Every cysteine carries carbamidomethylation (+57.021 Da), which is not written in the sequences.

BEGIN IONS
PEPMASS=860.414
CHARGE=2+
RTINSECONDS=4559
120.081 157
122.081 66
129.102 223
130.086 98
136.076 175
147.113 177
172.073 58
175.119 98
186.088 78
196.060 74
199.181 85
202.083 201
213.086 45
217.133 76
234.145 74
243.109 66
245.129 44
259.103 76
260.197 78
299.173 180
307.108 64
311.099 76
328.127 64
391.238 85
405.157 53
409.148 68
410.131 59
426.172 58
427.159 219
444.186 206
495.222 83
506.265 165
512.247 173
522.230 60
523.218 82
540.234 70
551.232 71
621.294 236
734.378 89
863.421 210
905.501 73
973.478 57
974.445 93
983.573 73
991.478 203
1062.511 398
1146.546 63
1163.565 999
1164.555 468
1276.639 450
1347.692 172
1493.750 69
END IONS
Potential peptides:
1. SNGNALTAQELDDMLK, almost certain
Modifications: none; Theoretical neutral mass: 1718.8145 Da; Explained intensity: 67%; Backbone bonds with an ion: 14 of 15; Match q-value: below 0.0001; Protein match: UBC core domain-containing protein (A0A3Q7FVV8); Position in protein: 235-250; Organism: Solanum lycopersicum; Measured neutral mass: 1718.813 Da; Residues the ladder does not order: S1-N2
Peak labels:
* 1163.57 = y10
* 1276.64 = y11
* 1062.51 = y9
* 621.29 = y5
* 129.10 = y1-H2O
* 427.16 = b5-NH3
* 863.42 = y7
* 444.19 = b5
* 991.48 = y8
* 202.08 = b2
* 299.17 = NAL internal
* 147.11 = y1
* 1347.69 = y12
* 506.27 = y4
* 130.09 = y1-NH3
* 974.45 = y8-NH3
* 734.38 = y6
* 391.24 = y3
* 260.20 = y2
* 186.09 = NA internal
* 259.10 = b3
* 540.23 = b6-NH3
* 243.11 = GNA internal
* 1146.55 = y10-NH3
* 426.17 = b5-H2O
* 172.07 = NG internal
* 973.48 = y8-H2O

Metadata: The sample analysed here came from Solanum lycopersicum. Conditions of this sample: strain: Micro-Tom; material: stamens from 10 mm floral buds. Peptides were produced with trypsin as the protease. Note that the instrument was Q Exactive.